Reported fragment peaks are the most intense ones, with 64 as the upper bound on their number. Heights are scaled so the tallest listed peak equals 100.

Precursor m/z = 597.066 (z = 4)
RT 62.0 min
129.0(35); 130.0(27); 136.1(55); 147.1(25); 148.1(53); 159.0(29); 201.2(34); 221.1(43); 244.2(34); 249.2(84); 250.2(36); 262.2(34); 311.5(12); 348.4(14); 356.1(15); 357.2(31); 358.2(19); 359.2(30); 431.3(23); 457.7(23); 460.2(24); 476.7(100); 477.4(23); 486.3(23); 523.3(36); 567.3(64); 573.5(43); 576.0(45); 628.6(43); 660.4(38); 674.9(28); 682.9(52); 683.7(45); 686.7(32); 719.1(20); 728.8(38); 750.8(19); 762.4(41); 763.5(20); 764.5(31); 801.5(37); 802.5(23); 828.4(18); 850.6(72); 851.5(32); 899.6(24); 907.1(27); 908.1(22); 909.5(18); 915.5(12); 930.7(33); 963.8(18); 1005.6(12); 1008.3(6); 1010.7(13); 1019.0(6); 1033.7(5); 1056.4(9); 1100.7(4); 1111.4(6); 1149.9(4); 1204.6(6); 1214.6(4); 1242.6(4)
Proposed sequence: DNRHVYEGKDGAIEDIITVLK
ID confidence: 99%
Mods: none | Molecular formula: C104H169N29O35 | Bonds covered: 10 of 20 | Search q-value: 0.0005 | Measured neutral mass: 2384.235 Da | Stretches of unproven order: D1-H4, V5-E7, G8-D10, G11-I13, V19-L20
Matched peaks: 147.1 (y1); 359.2 (y3); 460.2 (y4); 573.5 (y5); 686.7 (y6); 801.5 (y7); 930.7 (y8); 523.3 (b4); 262.2 (b4++); 457.7 (b7++); 1214.6 (b10); 728.8 (b13++); 850.6 (b15++); 907.1 (b16++); 963.8 (b17++); 486.3 (b8++ or b13+++); 136.1 (immonium Y); 802.5 (y7 isotope)

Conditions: Material from Mus musculus was analysed. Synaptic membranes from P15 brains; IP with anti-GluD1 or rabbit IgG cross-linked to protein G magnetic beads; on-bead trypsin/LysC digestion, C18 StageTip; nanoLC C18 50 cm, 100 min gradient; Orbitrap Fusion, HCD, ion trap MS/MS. Proteins were digested with trypsin. These are HCD spectra acquired on Orbitrap Fusion Lumos. The fragment scans are low resolution (about ±0.5 m/z).